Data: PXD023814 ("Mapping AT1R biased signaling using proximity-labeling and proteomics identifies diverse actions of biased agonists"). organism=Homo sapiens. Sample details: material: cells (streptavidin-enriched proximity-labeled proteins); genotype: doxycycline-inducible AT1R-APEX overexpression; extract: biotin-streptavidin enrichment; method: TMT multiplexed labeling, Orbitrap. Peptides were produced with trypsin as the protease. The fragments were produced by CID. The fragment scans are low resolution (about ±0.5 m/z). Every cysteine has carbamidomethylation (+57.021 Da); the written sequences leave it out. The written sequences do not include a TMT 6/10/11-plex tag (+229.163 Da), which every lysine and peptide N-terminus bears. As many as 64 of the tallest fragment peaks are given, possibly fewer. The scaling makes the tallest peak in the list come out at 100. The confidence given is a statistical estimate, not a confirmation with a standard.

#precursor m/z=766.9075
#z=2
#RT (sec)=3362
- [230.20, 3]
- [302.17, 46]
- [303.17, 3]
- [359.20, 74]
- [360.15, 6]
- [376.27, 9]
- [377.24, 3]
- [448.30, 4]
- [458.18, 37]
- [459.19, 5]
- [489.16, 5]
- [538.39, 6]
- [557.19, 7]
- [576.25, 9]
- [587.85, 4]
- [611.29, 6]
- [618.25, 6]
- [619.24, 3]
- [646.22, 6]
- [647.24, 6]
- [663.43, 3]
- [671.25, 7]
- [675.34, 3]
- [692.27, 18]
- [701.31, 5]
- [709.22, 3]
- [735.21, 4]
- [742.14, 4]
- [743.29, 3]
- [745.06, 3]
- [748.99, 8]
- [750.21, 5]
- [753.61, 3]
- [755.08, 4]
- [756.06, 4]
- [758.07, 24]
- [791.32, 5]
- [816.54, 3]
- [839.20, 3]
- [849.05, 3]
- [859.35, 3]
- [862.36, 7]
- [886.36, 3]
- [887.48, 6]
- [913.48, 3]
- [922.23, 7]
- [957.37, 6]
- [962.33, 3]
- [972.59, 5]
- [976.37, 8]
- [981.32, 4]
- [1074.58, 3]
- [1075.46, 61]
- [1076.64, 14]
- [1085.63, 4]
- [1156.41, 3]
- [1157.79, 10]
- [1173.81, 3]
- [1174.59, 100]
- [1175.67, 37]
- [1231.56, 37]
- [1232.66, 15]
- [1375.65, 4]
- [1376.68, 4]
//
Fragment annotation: [(302.17, "y2"), (359.20, "y3"), (458.18, "y4"), (557.19, "y5"), (671.25, "y6"), (957.37, "y9"), (576.25, "b3"), (791.32, "b5"), (862.36, "b6"), (976.37, "b7"), (1075.46, "b8"), (1174.59, "b9"), (1231.56, "b10"), (646.22, "b4-17"), (758.07, "p-18(2+)"), (360.15, "y3 isotope"), (459.19, "y4 isotope"), (1076.64, "b8 isotope"), (1175.67, "b9 isotope"), (1232.66, "b10 isotope")]
Top candidate: QFASQANVVGPW - very likely
Mods: only the fixed ones
Formula: C68[13C]4H106N17[15N]O19
Matched intensity: 71%
Bond coverage: 7 of 11
From protein: Alpha-actinin-4 (ACTN4, O43707)
Taxon: Homo sapiens
Measured neutral mass: 1531.800 Da
Order not shown by the fragments: Q1-A3, S4-Q5, P11-W12